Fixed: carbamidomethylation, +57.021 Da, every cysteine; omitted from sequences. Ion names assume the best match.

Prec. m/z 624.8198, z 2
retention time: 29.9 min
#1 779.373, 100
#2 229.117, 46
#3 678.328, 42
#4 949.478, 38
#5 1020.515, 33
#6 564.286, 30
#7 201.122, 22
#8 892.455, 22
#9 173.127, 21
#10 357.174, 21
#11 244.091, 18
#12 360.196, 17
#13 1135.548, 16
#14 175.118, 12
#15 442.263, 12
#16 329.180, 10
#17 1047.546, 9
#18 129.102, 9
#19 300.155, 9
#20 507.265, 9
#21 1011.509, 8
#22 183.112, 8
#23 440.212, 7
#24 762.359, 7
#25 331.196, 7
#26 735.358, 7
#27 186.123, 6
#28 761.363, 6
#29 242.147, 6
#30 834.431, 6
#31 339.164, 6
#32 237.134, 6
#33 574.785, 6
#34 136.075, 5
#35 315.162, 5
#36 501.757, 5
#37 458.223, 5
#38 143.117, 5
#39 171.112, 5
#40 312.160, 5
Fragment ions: int GL-28 at 143.117; int GL at 171.112; y1 at 175.118; a2 at 201.122; b2 at 229.117; int AGL at 242.147; int DAG at 244.091; b3 at 300.155; a4 at 329.180; b4-18 at 339.164; b4 at 357.174; y4 at 360.196; y11-18^2 at 501.757; y5 at 507.265; y6 at 564.286; y7 at 678.328; y8-18 at 761.363; y8 at 779.373; y9 at 892.455; y10 at 949.478; y11 at 1020.515; y12 at 1135.548
Shortlist:
1. LDAGLTNGFGGAR (confident, 99%)
Calculated mass: 1247.6258 Da | Matched intensity: 77% | Cleavages seen: 10 of 12 | Protein match: Bromodomain-containing protein 1 (BRD1, O95696) | Species: Homo sapiens | Precursor neutral mass: 1247.625 Da
Likely also present: TVNVVQFEPSK/2 at m/z 624.33, with b3 at 315.162; y3 at 331.196; y6 at 735.358; y7 at 834.431; y9 at 1047.546

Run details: Cleaved with trypsin. Acquisition: HCD on Orbitrap Exploris 480.